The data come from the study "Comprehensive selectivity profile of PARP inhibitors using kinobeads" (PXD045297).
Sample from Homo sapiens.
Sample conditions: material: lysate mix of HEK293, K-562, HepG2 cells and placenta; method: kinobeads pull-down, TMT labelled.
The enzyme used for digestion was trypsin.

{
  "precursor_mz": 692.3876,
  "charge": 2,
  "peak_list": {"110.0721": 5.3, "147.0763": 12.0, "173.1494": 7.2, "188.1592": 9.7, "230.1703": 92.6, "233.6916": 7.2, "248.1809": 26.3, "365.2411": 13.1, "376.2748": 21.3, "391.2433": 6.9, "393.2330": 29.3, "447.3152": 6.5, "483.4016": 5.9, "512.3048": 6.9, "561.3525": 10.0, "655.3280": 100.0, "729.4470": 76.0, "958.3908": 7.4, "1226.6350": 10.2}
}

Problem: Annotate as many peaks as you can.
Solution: 376.2748: y1 +K(tmt); 447.3152: y2 +A; 561.3525: y3 +N; 729.4470: y5 +PA; 393.2330: b1 +(tmt)-Y; 655.3280: b3 +FD; 365.2411: a1; 512.3048: a2; 230.1703: whole tag

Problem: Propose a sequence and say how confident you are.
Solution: (tmt)-YFDPANAK(tmt)
Conf.: 99%

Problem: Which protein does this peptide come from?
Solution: Protein mono-ADP-ribosyltransferase PARP16 (PARP16, Q8N5Y8), residues 130 to 137.